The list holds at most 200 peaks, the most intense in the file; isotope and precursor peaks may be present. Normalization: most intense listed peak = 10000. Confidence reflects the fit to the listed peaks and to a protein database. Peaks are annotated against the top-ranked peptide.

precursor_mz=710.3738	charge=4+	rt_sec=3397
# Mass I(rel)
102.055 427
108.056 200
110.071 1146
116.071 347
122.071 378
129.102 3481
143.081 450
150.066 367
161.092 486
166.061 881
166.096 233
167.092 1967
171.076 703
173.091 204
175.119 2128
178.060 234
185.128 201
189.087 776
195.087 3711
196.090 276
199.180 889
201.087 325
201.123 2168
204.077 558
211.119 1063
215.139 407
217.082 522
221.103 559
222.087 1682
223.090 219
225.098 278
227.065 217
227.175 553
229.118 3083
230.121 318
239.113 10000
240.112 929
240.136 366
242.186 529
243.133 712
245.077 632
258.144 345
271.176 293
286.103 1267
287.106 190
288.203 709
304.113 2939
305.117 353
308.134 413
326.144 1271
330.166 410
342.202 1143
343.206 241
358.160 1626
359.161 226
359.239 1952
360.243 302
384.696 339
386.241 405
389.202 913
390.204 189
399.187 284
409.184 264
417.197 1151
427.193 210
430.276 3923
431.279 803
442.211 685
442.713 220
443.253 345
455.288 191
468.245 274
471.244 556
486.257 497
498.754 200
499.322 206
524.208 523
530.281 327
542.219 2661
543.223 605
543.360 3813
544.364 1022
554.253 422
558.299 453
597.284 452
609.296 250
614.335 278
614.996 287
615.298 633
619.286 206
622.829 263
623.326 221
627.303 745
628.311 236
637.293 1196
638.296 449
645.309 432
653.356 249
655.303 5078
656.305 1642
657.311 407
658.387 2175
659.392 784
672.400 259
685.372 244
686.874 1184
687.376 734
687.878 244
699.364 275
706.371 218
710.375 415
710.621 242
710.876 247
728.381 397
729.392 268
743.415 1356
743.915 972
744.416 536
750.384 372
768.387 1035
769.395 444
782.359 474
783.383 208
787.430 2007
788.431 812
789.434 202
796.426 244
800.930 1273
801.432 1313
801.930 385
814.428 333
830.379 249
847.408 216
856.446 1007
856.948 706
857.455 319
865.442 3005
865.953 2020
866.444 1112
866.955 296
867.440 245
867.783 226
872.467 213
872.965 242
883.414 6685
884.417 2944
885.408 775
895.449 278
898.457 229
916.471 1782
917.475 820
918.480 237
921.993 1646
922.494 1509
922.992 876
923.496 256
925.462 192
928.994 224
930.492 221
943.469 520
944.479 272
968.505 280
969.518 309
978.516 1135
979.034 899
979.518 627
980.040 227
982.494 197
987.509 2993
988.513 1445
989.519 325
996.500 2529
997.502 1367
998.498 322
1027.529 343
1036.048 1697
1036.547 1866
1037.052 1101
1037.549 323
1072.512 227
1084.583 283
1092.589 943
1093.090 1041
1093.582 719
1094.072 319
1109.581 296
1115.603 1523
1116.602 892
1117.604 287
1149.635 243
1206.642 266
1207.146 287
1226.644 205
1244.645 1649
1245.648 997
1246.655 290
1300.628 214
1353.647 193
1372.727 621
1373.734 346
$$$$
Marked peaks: y1 = 175.119, y2 = 288.203, y3 = 359.239, y4 = 430.276, y5 = 543.360, y6 = 658.387, y7 = 787.430, y8 = 916.471, y9 = 987.509, y10 = 1115.603, y10^2 = 558.299, y11 = 1244.645, y11^2 = 622.829, y12^2 = 686.874, y13^2 = 743.415, y14^2 = 800.930, y15^2 = 865.442, y16^2 = 921.993, y16^3 = 614.996, y18^2 = 1036.048, y19^2 = 1092.589, y21^2 = 1206.642, b2 = 239.113, b3 = 326.144, b4 = 427.193, b5 = 542.219, b6 = 655.303, b7 = 768.387, b7^2 = 384.696, b8 = 883.414, b8^2 = 442.211, b9 = 996.500, b9^2 = 498.754, b10 = 1109.581, b12 = 1353.647, y2-17 = 271.176, y8-18 = 898.457, y11-18 = 1226.644, y15-18^2 = 856.446, y18-17^2 = 1027.529, b2-18 = 221.103, b3-18 = 308.134, b4-18 = 409.184, b5-18 = 524.208, b6-18 = 637.293, b7-18 = 750.384, a2 = 211.119, a9 = 968.505, p^4 = 710.375, AA internal = 143.081, ST-28 internal = 161.092, ST-18 internal = 171.076, AE-28 internal = 173.091, LA internal = 185.128, ST internal = 189.087, IL-28 internal = 199.180, AE internal = 201.087, DI-28 internal = 201.123, LE-28 internal = 215.139, TD internal = 217.082, HS internal = 225.098, ED-18 internal = 227.065, IL internal = 227.175, DI internal = 229.118, LK internal = 242.186, LE internal = 243.133, ED internal = 245.077, KE internal = 258.144, STD-18 internal = 286.103, STD internal = 304.113, TDI internal = 330.166, DIL internal = 342.202, LED internal = 358.160, KEK internal = 386.241, STDI internal = 417.197, ILDL internal = 455.288, DLLE internal = 471.244, EDLK internal = 486.257, LKEK internal = 499.322, imm E = 102.055, imm H = 110.071, DI internal 13C = 230.121, STD-18 internal 13C = 287.106, STD internal 13C = 305.117, DIL internal 13C = 343.206, LED internal 13C = 359.161, y3 13C = 360.243, y4 13C = 431.279, b8^2 13C = 442.713, b5 13C = 543.223, y5 13C = 544.364, y11^2 13C = 623.326, b6-18 13C = 638.296, b6 13C = 656.305, b6 13C2 = 657.311, y6 13C = 659.392, y12^2 13C = 687.376, y12^2 13C2 = 687.878, p^4 13C = 710.621, p^4 13C2 = 710.876, y13^2 13C = 743.915, y13^2 13C2 = 744.416, b7 13C = 769.395, y7 13C = 788.431, y7 13C2 = 789.434, y14^2 13C = 801.432, y14^2 13C2 = 801.930, y15-18^2 13C = 856.948, y15-18^2 13C2 = 857.455, b8 13C = 884.417, y8 13C = 917.475, y8 13C2 = 918.480, y16^2 13C = 922.494, y16^2 13C2 = 922.992, y16^2 13C3 = 923.496, y9 13C = 988.513, y9 13C2 = 989.519, b9 13C = 997.502, b9 13C2 = 998.498, y18^2 13C = 1036.547, y18^2 13C2 = 1037.052, y18^2 13C3 = 1037.549, y19^2 13C = 1093.090, y19^2 13C2 = 1093.582, y10 13C = 1116.602, y10 13C2 = 1117.604, y21^2 13C = 1207.146, y11 13C = 1245.648, y11 13C2 = 1246.655
ID: THSTDILDLLEDLKEKAEEDLAALR, weak, 50%; else THSTDILDLLEDIKEKAEEDLAALR, weak, 50%
I/L variants: identical fragment masses.

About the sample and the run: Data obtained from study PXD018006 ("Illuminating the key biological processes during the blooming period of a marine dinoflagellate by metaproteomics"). The origin of the sample is Prorocentrum donghaiense. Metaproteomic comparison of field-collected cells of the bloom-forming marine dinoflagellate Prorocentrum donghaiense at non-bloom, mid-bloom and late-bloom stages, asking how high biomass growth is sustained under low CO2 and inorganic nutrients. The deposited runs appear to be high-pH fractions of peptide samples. Recorded for this sample: material: cells (field phytoplankton); setting: coastal sea, dinoflagellate bloom area; extract: tryptic peptides, high-pH reversed-phase fraction. The digesting enzyme was trypsin. Acquisition: HCD on Q Exactive HF.